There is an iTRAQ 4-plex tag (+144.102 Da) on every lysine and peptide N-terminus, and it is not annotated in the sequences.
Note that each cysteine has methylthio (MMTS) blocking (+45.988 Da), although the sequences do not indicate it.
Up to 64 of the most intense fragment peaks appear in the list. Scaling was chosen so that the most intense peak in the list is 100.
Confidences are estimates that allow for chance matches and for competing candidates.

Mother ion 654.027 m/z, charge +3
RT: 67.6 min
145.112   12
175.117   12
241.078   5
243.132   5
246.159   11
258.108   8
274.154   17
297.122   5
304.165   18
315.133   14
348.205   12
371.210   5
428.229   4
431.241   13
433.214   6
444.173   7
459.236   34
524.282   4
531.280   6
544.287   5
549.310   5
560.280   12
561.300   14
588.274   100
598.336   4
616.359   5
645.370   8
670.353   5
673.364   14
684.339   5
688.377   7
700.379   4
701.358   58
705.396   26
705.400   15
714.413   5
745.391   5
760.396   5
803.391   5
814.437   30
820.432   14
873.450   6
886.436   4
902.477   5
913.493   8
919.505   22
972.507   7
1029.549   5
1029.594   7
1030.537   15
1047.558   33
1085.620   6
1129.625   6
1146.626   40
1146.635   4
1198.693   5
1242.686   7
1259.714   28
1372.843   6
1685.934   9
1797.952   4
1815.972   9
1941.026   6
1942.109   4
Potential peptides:
* EGQEIIVQVDKEER, 0.99
Mods: only the fixed ones; Molecular formula: C78[13C]6H142N22[15N]2O29; Calculated mass: 1959.0517 Da; Explained intensity: 71%; Bond coverage: 11 of 13; Order not fixed by the main ion series: G2-Q3, K11-E12
Fragment matches:
| m/z | ion |
|---|---|
| 175.12 | y1 |
| 243.13 | int. EI |
| 246.16 | a1 |
| 258.11 | int. QE |
| 274.15 | b1 |
| 297.12 | int. GQE-H2O |
| 304.17 | y2 |
| 315.13 | int. GQE |
| 431.24 | a3 |
| 459.24 | b3 |
| 524.28 | y7(2+) |
| 560.28 | a4 |
| 588.27 | b4 |
| 673.36 | a5 |
| 684.34 | b5-NH3 |
| 688.38 | y4-NH3 |
| 701.36 | b5 |
| 705.40 | y4 |
| 803.39 | y5-NH3 |
| 814.44 | b6 |
| 820.43 | y5 |
| 902.48 | y6-NH3 |
| 913.49 | b7 |
| 919.51 | y6 |
| 1029.55 | y7-H2O |
| 1030.54 | y7-NH3 |
| 1047.56 | y7 |
| 1146.63 | y8 |
| 1242.69 | y9-NH3 |
| 1259.71 | y9 |

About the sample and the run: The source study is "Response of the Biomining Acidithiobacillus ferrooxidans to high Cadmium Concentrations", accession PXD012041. Source species: Acidithiobacillus ferrooxidans ATCC 53993. Sample conditions: strain: ATCC 53993; material: cells; itraq mix: control (114), adapted to 100 mM CdSO4 (115), 60 min shock in 75 mM CdSO4 (116). Digestion was done with trypsin. Instrument for these spectra: TripleTOF 5600.